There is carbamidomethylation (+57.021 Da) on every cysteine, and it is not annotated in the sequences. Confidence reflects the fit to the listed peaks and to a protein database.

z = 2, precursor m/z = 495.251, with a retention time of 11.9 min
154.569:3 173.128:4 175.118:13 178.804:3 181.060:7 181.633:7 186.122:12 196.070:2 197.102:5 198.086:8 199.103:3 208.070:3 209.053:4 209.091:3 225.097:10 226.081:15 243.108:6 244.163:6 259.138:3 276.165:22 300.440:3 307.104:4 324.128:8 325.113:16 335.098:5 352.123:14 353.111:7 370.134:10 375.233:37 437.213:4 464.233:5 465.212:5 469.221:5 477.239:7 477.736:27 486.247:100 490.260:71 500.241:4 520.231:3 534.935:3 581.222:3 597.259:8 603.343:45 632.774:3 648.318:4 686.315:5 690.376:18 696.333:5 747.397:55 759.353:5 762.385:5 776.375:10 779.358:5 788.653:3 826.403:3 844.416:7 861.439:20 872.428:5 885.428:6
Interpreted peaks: 175.118: y1 +R, 276.165: y2 +T, 375.233: y3 +V, 490.260: y4 +D, 603.343: y5 +L, 690.376: y6 +S, 747.397: y7 +G, 861.439: y8 +N, 243.108: b2 +QN, 500.241: b5 +GSL, 259.138: y2-NH3, 844.416: y8-NH3, 225.097: b2-H2O, 226.081: b2-NH3, 370.134: b4-NH3, 597.259: b6-H2O, 696.333: b7-H2O, 486.247: precursor-H2O 2+
Candidate: QNGSLDVTR (99%)
PTMs: none
Elemental formula: C39H68N14O16
Explained intensity: 65%
Bond coverage: 8 of 8
Protein: Non-histone protein 10 (NHP10, Q03435)
Residues: 114-122
Taxon: Saccharomyces cerevisiae
Order taken from the database: none

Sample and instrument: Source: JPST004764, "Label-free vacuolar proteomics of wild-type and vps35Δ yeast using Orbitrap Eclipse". Source organism: Saccharomyces cerevisiae. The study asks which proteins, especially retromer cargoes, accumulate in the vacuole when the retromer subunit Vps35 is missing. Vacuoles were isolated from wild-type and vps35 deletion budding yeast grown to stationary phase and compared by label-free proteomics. Protease for the digest: trypsin. The fragmentation method was HCD, and the measurements were made on Orbitrap Eclipse.